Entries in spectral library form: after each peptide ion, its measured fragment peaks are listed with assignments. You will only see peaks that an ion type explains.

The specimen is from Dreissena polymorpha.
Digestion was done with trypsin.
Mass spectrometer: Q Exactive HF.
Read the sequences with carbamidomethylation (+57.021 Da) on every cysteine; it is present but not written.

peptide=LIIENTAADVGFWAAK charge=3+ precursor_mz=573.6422
(120.0811 | 436) imm F
(129.1026 | 275) y1-H2O
(130.0864 | 109) y1-NH3
(147.1128 | 254) y1
(159.0914 | 482) imm W
(199.1804 | 730) a2
(201.1233 | 133) y2-NH3
(218.1497 | 279) y2
(227.1750 | 480) b2
(289.1873 | 321) y3
(357.1769 | 176) int. IEN
(391.1766 | 233) int. GFW
(462.2140 | 179) int. GFWA
(475.2666 | 304) y4
(559.7831 | 110) y11-H2O++
(622.3381 | 68) y5
(666.3821 | 150) b6-H2O
(679.3559 | 999) y6
(684.3927 | 188) b6
(778.4254 | 247) y7
(893.4492 | 302) y8
(964.4846 | 274) y9
(1118.5609 | 148) y11-H2O
How sure: 99%

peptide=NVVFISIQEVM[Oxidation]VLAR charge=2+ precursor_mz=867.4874
(120.0809 | 293) imm F
(175.1190 | 173) y1
(186.1237 | 762) a2
(201.1231 | 50) int. IS
(214.1186 | 999) b2
(219.1489 | 128) int. VF-CO
(233.1645 | 97) int. FI-CO
(246.1556 | 110) y2
(247.1431 | 176) int. VF
(261.1604 | 45) int. FI
(285.1928 | 56) a3
(295.1785 | 41) b3-H2O
(296.1607 | 42) b3-NH3
(313.1872 | 889) b3
(359.2383 | 107) y3
(432.2583 | 28) a4
(458.3061 | 52) y4
(460.2552 | 236) b4
(541.3464 | 46) y5-CH4SO
(573.3346 | 28) b5
(605.3449 | 49) y5
(640.4153 | 115) y6-CH4SO
(704.4130 | 101) y6
(769.4595 | 122) y7-CH4SO
(833.4566 | 154) y7
(897.5175 | 342) y8-CH4SO
(961.5156 | 359) y8
(1010.6025 | 209) y9-CH4SO
(1074.5930 | 134) y9
(1097.6323 | 823) y10-CH4SO
(1143.6215 | 36) y10-H2O
(1161.6301 | 631) y10
(1210.7141 | 308) y11-CH4SO
(1274.7172 | 302) y11
(1357.7776 | 480) y12-CH4SO
(1421.7759 | 282) y12
(1520.8512 | 89) y13
How sure: 99%

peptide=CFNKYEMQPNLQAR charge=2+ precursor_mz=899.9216
(133.0426 | 64) a1
(136.0751 | 224) imm Y
(175.1183 | 271) y1
(226.1185 | 296) int. QP
(243.1455 | 214) int. NK
(280.1116 | 614) a2
(308.1064 | 366) b2
(374.2117 | 92) y3
(422.1503 | 95) b3
(487.2982 | 69) y4
(533.2128 | 95) b4-NH3
(696.2843 | 236) b5-NH3
(698.3951 | 963) y6
(826.4491 | 272) y7
(891.4142 | 214) precursor-NH3++
(957.4935 | 445) y8
(1086.5370 | 948) y9
(1249.6033 | 999) y10
(1377.6896 | 102) y11
How sure: 99%

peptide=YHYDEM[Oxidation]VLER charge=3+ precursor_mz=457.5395
(102.0554 | 182) imm E
(110.0715 | 744) imm H
(112.0867 | 54) imm R-NH3
(136.0755 | 887) imm Y
(158.0925 | 82) y1-NH3
(175.1187 | 999) y1
(273.1346 | 108) a2
(287.1350 | 65) y2-NH3
(301.1287 | 654) b2
(304.1605 | 464) y2
(416.1537 | 63) int. HYD
(417.2455 | 732) y3
(464.1921 | 84) b3
(516.3136 | 472) y4
(579.2186 | 90) b4
(708.2670 | 103) b5
(843.4171 | 61) y7-CH4SO
How sure: 99%